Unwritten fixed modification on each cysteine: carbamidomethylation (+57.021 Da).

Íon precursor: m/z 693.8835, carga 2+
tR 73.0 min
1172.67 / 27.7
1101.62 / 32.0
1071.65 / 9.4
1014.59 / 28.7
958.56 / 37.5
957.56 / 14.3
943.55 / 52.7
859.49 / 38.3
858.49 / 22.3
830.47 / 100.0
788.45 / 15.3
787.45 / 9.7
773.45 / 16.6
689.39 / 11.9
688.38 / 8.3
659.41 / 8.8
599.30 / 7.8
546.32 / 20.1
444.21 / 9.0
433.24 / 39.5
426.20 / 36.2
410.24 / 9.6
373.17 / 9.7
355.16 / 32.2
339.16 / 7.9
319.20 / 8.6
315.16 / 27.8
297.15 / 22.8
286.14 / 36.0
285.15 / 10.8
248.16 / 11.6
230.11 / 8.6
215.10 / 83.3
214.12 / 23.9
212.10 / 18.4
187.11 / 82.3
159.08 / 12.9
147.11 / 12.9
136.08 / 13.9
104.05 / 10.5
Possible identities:
1. DVASALGNLINATK - confident
PTMs: none
Mass error: +0.7 ppm
Explained intensity: 71%
Bond coverage: 12 of 13
Protein: Talin-2-like (LOC116304195, A0A6P8IU60)
Location: 2114-2127
Neutral mass: 1385.752 Da
Residues whose order the peaks leave open: D1-V2
Peak identities:
- y1, 147.11
- int. AS, 159.08
- a2, 187.11
- int. ASA-H2O, 212.10
- b2, 215.10
- int. ASA, 230.11
- y2, 248.16
- int. LGN, 285.15
- b3, 286.14
- y3, 319.20
- b4-H2O, 355.16
- b4, 373.17
- b5-H2O, 426.20
- y4, 433.24
- b5, 444.21
- y5, 546.32
- y6, 659.41
- y7, 773.45
- y8, 830.47
- y9, 943.55
- y10, 1014.59
- y11, 1101.62
- y12, 1172.67
Probable second peptide in the scan: VNTLVAVADELIK (2+), giving b2 214.12, b3 315.16, y6 688.38, y7 787.45, y8 858.49, y9 957.56

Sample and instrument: The sample comes from Actinia fragacea. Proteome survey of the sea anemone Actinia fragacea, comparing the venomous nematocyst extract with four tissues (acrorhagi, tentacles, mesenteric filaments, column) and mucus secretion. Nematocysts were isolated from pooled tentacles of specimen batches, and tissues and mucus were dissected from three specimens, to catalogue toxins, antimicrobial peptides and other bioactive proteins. The sample: extract: SDT buffer protein extract, trypsin digest. Protein cleavage by trypsin. Analysis was carried out on Q Exactive HF.